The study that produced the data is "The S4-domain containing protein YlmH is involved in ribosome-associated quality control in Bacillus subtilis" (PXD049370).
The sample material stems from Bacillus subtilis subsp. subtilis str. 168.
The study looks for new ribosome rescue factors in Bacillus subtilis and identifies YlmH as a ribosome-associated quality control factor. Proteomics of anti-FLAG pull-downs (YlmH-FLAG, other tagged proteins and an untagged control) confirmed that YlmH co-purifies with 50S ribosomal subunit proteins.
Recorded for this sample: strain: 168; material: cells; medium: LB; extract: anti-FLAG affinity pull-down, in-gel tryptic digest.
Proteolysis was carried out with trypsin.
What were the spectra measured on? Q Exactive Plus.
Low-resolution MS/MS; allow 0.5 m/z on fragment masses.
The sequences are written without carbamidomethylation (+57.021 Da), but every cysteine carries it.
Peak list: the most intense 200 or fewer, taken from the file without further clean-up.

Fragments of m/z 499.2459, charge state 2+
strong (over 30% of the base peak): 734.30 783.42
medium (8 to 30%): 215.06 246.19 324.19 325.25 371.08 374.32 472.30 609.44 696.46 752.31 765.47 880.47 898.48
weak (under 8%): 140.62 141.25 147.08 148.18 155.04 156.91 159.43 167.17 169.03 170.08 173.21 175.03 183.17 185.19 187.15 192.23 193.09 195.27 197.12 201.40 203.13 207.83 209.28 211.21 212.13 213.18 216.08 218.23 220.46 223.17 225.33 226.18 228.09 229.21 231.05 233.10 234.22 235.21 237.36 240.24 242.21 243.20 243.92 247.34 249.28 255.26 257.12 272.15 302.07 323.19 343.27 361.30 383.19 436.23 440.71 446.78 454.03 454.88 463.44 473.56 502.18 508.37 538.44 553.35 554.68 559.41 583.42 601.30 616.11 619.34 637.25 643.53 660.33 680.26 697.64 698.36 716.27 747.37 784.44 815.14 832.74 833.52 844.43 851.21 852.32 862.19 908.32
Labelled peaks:
y1	147.08
y2	246.19
y3	361.30
y4	508.37
y5	609.44
y6	696.46
y7	783.42
y8	898.48
b2	215.06
b3	302.07
b7	752.31
y2-H2O	228.09
y3-H2O	343.27
y7-H2O	765.47
y8-H2O	880.47
b2-H2O	197.12
b4-H2O	371.08
b5-H2O	472.30
b6-H2O	619.34
b7-H2O	734.30
b8-H2O	833.52
a2	187.15
y6+i	697.64
y7+i	784.44
Putative IDs:
#1 VDSSTFN[+0.9840]VK, probability 0.99
Chemical formula: C43H68N10O17
Error: +0.9 ppm
Protein: Large ribosomal subunit protein uL1 (rplA, Q06797)
Residues: 224-232
Protein's organism: Bacillus subtilis
Measured neutral mass: 996.477 Da